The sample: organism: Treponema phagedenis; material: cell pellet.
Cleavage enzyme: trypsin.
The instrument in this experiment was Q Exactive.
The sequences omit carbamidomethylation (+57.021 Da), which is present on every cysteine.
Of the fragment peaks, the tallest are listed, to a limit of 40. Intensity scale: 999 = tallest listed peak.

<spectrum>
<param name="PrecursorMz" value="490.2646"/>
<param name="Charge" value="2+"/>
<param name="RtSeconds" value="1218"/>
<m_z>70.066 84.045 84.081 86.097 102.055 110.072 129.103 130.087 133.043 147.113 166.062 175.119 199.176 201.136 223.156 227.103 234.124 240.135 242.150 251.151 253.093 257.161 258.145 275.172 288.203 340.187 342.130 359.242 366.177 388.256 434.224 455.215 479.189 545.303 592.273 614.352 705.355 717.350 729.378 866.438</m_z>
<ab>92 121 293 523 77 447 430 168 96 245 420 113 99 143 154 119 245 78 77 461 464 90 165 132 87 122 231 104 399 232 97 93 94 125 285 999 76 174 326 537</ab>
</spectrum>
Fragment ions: y1 = 147.113, y2 = 275.172, y3 = 388.256, y5 = 614.352, y6 = 729.378, y7 = 866.438, b2 = 251.151, b3 = 366.177, b5 = 592.273, b6 = 705.355, y1-H2O = 129.103, y1-NH3 = 130.087, y2-H2O = 257.161, y2-NH3 = 258.145, a2 = 223.156, internal-PE = 227.103, internal-LQ = 242.150, internal-HD = 253.093, internal-PEL = 340.187, internal-DPE = 342.130, internal-DPEL = 455.215, internal-HDPE = 479.189, immonium P = 70.066, immonium E-H2O = 84.045, immonium K-NH3 = 84.081, immonium L/I = 86.097, immonium E = 102.055, immonium H = 110.072
Proposed peptide: IHDPELQK (0.99)
Calculated monoisotopic mass: 978.5134 Da
Error: +1.2 ppm
Explained intensity: 81%
Protein match: Aspartate--tRNA ligase (aspS, A0A0B7GXJ0)